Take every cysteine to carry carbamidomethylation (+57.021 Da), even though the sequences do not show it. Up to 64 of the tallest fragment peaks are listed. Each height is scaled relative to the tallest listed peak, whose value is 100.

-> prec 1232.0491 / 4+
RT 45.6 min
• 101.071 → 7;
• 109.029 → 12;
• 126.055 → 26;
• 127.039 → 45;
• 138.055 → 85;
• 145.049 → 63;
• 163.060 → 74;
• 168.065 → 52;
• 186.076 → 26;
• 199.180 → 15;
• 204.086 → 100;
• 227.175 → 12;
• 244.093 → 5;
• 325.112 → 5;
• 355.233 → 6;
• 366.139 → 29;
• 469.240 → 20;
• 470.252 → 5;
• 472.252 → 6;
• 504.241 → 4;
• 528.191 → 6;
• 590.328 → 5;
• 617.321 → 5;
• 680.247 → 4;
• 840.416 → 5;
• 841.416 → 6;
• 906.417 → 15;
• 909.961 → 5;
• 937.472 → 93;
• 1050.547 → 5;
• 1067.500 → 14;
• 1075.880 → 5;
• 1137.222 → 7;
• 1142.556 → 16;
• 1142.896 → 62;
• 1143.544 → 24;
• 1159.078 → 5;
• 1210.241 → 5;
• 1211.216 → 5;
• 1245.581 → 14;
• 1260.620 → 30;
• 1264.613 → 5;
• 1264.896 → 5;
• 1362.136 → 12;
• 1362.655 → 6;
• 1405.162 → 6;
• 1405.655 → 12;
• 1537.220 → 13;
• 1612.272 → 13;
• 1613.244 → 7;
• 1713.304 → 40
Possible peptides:
- ILQDFSSDPSSN(HexNAc2Hex8)LSSHSLEKLPPAAEPAER 0.90
Modifications: an N-glycan of composition HexNAc2Hex8 on N12; Formula: C203H326N40O100; Calculated mass: 4924.1654 Da; Error: +0.4 ppm; Source protein: Extracellular serine/threonine protein kinase FAM20C (FAM20C, Q8IXL6); Protein's organism: Homo sapiens; Observed mass: 4924.167 Da; Residues whose order the peaks leave open: S6-D8, P9-L13, S14-K20, P23-E26, P27-R30
Annotation:
• 101.071 → 7 "imm. Q";
• 109.029 → 12 "n/a";
• 126.055 → 26 "n/a";
• 127.039 → 45 "n/a";
• 138.055 → 85 "HexNAc fragment";
• 145.049 → 63 "n/a";
• 163.060 → 74 "n/a";
• 168.065 → 52 "HexNAc-2H2O";
• 186.076 → 26 "HexNAc-H2O";
• 199.180 → 15 "a2";
• 204.086 → 100 "HexNAc";
• 227.175 → 12 "b2";
• 244.093 → 5 "internal QD";
• 325.112 → 5 "n/a";
• 355.233 → 6 "b3";
• 366.139 → 29 "HexHexNAc";
• 469.240 → 20 "y9²⁺";
• 470.252 → 5 "b4";
• 472.252 → 6 "y4";
• 504.241 → 4 "internal LQDF";
• 528.191 → 6 "Hex2HexNAc";
• 590.328 → 5 "n/a";
• 617.321 → 5 "b5";
• 680.247 → 4 "n/a";
• 840.416 → 5 "y8";
• 841.416 → 6 "n/a";
• 906.417 → 15 "b8";
• 909.961 → 5 "y17²⁺";
• 937.472 → 93 "y9";
• 1050.547 → 5 "y10";
• 1067.500 → 14 "n/a";
• 1075.880 → 5 "n/a";
• 1137.222 → 7 "n/a";
• 1142.556 → 16 "Y1³⁺";
• 1142.896 → 62 "Y1³⁺ 13C";
• 1143.544 → 24 "b21²⁺";
• 1159.078 → 5 "y22²⁺";
• 1210.241 → 5 "Y2³⁺";
• 1211.216 → 5 "n/a";
• 1245.581 → 14 "n/a";
• 1260.620 → 30 "n/a";
• 1264.613 → 5 "n/a";
• 1264.896 → 5 "n/a";
• 1362.136 → 12 "n/a";
• 1362.655 → 6 "n/a";
• 1405.162 → 6 "n/a";
• 1405.655 → 12 "n/a";
• 1537.220 → 13 "n/a";
• 1612.272 → 13 "n/a";
• 1613.244 → 7 "n/a";
• 1713.304 → 40 "n/a"

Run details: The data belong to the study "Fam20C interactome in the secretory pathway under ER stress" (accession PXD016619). Sample origin: Homo sapiens. Sample details: strain: HepG2; material: cells; genotype: FLAG-tagged Fam20C overexpression; extract: anti-FLAG immunoprecipitation, in-gel digest. Peptides were produced with trypsin as the protease. Measured on Q Exactive (HCD).